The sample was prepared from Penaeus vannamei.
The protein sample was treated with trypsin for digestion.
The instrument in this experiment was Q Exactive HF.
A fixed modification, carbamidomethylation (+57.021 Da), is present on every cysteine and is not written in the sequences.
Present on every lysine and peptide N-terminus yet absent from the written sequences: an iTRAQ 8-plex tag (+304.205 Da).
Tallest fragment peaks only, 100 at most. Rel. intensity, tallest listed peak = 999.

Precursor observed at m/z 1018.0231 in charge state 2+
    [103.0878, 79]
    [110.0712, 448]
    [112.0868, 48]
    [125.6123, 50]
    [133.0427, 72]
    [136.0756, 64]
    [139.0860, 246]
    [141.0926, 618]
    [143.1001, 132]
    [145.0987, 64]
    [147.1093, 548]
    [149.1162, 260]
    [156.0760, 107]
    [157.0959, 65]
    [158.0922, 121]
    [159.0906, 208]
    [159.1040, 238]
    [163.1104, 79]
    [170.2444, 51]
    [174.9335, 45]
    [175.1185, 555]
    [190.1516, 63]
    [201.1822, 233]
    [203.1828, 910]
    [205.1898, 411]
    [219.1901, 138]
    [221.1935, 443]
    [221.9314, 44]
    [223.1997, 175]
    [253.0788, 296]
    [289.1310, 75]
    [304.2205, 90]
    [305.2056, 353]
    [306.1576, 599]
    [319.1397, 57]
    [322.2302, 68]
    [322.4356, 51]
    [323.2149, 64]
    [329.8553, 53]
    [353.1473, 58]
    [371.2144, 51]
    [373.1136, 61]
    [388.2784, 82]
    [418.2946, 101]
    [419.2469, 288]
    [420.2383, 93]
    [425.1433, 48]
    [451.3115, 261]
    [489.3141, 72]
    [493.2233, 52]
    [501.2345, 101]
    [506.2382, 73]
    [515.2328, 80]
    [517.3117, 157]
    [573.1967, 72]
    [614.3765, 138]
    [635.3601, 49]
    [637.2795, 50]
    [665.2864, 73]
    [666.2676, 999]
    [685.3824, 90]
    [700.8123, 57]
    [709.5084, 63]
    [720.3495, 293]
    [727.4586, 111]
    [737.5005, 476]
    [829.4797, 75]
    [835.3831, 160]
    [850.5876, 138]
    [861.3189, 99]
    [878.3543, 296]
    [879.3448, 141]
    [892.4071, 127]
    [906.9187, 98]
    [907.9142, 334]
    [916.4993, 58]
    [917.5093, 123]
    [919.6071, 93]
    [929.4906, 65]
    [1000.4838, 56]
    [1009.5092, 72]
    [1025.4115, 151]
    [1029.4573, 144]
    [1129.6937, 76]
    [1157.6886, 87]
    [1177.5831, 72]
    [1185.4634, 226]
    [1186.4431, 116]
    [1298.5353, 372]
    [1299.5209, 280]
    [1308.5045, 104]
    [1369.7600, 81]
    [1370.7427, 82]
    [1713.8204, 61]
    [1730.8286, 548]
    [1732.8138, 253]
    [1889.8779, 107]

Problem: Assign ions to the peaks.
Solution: 112.0868: immonium R-NH3, 133.0427: immonium C(cam), 158.0922: y1-NH3, 175.1185: y1, 289.1310: y2-NH3, 306.1576: y2, 373.1136: internal-PDC, 506.2382: y4, 573.1967: internal-PDCAE, 666.2676: y5, 685.3824: b6(2+), 709.5084: a1, 737.5005: b1, 850.5876: b2, 861.3189: y7-NH3, 878.3543: y7, 1009.5092: p-NH3(2+), 1025.4115: y8, 1129.6937: a4, 1157.6886: b4, 1185.4634: y9, 1298.5353: y10, 1369.7600: b6

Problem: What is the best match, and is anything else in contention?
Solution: KLCFPDCAEMR - 99%

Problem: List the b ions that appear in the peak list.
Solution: b1, b2, b4 and b6.

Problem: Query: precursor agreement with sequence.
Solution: Using the theoretical m/z of 1018.0228, one obtains an error of +0.3 ppm.